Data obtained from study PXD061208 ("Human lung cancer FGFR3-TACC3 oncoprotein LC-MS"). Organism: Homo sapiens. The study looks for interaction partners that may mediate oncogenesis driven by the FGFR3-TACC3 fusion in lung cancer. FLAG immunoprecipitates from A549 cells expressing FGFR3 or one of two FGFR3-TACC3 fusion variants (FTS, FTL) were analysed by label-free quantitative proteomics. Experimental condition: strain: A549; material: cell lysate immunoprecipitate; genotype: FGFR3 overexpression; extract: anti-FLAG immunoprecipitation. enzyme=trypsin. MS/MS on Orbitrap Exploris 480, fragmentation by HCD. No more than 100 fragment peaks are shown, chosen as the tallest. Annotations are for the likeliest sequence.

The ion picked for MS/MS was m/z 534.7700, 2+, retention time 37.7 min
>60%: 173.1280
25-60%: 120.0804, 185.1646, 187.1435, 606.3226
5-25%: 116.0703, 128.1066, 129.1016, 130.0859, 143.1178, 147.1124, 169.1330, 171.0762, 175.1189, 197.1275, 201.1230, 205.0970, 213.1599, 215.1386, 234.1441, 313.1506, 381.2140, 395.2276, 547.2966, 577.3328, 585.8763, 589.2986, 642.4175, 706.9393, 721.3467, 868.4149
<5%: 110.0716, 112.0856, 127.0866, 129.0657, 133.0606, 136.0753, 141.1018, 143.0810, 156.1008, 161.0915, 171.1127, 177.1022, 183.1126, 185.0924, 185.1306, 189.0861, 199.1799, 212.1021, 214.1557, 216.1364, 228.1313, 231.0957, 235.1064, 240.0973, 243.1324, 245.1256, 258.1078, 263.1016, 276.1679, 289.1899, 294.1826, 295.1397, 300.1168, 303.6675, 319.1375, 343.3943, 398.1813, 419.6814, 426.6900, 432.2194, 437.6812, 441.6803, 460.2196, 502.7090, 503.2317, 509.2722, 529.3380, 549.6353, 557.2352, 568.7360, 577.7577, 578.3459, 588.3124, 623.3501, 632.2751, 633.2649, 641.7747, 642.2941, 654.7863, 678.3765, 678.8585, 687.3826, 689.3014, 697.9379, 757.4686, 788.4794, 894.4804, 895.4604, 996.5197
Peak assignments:
147.1124: y1 +K
294.1826: y2 +F
395.2276: y3 +T
509.2722: y4 +N
606.3226: y5 +P
303.6675: y5^2
721.3467: y6 +D
868.4149: y7 +F
201.1230: b2 +SI
129.1016: y1-18
130.0859: y1-17
276.1679: y2-18
588.3124: y5-18
589.2986: y5-17
183.1126: b2-18
173.1280: a2
212.1021: internal PN
235.1064: internal FD-28
263.1016: internal FD
295.1397: internal PNT-18
313.1506: internal PNT
460.2196: internal PNTF
120.0804: immonium F
Assignment: SIFDPNTFK - 99%
Elemental formula: C50H73N11O15
Precursor mass error: -3.1 ppm
Explained intensity: 49%
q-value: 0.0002
Neutral mass: 1067.525 Da